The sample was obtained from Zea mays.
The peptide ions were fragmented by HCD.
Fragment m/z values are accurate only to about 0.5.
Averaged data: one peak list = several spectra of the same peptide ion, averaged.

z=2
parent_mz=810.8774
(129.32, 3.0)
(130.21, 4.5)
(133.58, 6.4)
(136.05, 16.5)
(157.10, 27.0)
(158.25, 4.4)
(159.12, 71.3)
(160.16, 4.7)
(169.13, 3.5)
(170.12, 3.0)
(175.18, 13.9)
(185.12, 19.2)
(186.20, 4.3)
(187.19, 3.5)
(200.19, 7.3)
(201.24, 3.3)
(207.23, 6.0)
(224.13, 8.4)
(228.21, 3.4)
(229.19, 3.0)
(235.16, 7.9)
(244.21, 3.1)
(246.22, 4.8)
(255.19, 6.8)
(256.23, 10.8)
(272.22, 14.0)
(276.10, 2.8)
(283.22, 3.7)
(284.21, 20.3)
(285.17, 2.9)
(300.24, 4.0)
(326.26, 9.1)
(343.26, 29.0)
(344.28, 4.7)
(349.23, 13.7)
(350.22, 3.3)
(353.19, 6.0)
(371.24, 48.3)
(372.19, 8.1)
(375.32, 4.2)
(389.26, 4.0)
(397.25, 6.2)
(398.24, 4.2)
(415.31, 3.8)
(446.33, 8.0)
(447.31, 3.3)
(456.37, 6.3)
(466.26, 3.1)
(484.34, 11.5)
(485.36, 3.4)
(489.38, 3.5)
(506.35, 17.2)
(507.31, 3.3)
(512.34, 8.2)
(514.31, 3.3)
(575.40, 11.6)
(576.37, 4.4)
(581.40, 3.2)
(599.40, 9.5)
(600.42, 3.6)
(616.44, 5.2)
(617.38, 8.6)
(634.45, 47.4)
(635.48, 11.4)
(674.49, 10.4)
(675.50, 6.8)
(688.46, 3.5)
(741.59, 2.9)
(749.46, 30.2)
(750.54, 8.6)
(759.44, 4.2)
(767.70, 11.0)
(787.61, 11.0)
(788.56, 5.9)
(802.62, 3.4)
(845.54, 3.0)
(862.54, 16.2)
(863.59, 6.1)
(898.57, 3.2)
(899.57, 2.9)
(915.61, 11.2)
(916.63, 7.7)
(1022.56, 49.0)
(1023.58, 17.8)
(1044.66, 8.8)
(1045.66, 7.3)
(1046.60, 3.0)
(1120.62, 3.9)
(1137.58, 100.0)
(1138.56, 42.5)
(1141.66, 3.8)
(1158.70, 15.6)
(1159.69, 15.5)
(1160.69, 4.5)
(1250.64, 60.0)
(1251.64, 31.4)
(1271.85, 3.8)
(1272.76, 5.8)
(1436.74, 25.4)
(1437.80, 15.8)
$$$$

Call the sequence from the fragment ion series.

The precursor's neutral mass is 1619.740 Da, given m/z 810.8774 and charge 2+.

y series (read from the C-terminus; start 19.018, water plus a proton):
y1 175.18: +156.16 = R
y2 246.22: +71.04 = A
y4 506.35: +260.13 = perhaps E + M, or F + L/I, or L/I + M(+15.99), or P + Y (order unknown)
y5 634.45: +128.10 = K/Q
y6 749.46: +115.01 = D
y7 862.54: +113.08 = L/I
y(n) 1022.56: +160.02 = perhaps C + G (order unknown)
y(n) 1137.58: +115.02 = D
y(n) 1250.64: +113.06 = L/I
y(n) 1436.74: +186.10 = W
From the final y ion to the full peptide (MH+): 184.01 = perhaps A + L/I, or P + S (order unknown)

b ladder from the N-terminus, baseline proton = 1.007:
b2 185.12: +184.11 = perhaps A + L/I, or P + S (order unknown)
b3 371.24: +186.12 = W
b4 484.34: +113.10 = L/I
b5 599.40: +115.06 = D
b(n) 759.44: +160.04 = perhaps C + G (order unknown)

Reading, N- to C-terminus: [184.11 Da]WLD[160.04 Da]LD(K/Q)[260.13 Da]AR (unresolved stretches are given as masses). L is written for L/I.

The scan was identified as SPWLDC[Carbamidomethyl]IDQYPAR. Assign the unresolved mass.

Gap 184.11 -> SP (184.085)
Gap 160.04 -> C[Carbamidomethyl] (160.031)
Gap 260.13 -> YP (260.116)
The peptide's calculated mass is 1619.740 Da.

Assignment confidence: firm
Annotated peaks: 175.18 is y1, 246.22 is y2, 506.35 is y4, 634.45 is y5, 749.46 is y6, 375.32 is y6++, 862.54 is y7, 1022.56 is y8, 1137.58 is y9, 1250.64 is y10, 1436.74 is y11, 767.70 is y12++, 185.12 is b2, 371.24 is b3, 484.34 is b4, 599.40 is b5, 759.44 is b6, 228.21 is y2-H2O, 326.26 is y3-NH3, 489.38 is y4-NH3, 616.44 is y5-H2O, 617.38 is y5-NH3, 845.54 is y7-NH3, 1120.62 is y9-NH3, 353.19 is b3-H2O, 466.26 is b4-H2O, 581.40 is b5-H2O, 456.37 is a4, 157.10 is a2 or y1-H2O, 343.26 is y3 or a3, 136.05 is Y immonium, 159.12 is W immonium, 372.19 is b3 13C, 485.36 is b4 13C, 507.31 is y4 13C, 600.42 is b5 13C, 635.48 is y5 13C, 750.54 is y6 13C, 863.59 is y7 13C, 1023.58 is y8 13C, 1138.56 is y9 13C, 1251.64 is y10 13C, 1437.80 is y11 13C